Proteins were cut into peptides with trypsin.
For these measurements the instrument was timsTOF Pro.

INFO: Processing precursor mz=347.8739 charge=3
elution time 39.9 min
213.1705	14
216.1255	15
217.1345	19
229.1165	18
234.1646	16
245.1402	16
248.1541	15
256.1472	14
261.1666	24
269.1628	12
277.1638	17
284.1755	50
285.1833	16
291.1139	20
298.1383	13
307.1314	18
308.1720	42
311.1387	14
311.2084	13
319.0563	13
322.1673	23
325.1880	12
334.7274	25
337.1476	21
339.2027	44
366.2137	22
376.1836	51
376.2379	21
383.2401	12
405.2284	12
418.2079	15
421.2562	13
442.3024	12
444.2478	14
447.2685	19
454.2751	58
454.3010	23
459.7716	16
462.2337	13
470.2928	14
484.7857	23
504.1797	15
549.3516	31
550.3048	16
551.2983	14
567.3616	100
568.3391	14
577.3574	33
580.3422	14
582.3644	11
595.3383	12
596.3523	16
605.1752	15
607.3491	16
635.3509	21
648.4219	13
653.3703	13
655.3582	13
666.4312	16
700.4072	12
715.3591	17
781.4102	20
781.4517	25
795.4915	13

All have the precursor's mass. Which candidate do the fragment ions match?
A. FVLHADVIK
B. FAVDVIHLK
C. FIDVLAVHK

Option C.

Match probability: 99%
Annotation: y2 = 284.18; internal AVH = 308.17; y3-NH3 = 366.21; b3 = 376.18; y3 = 383.24; internal LAVH = 421.26; y4 = 454.28; y5 = 567.36; y6 = 666.43; y7 = 781.45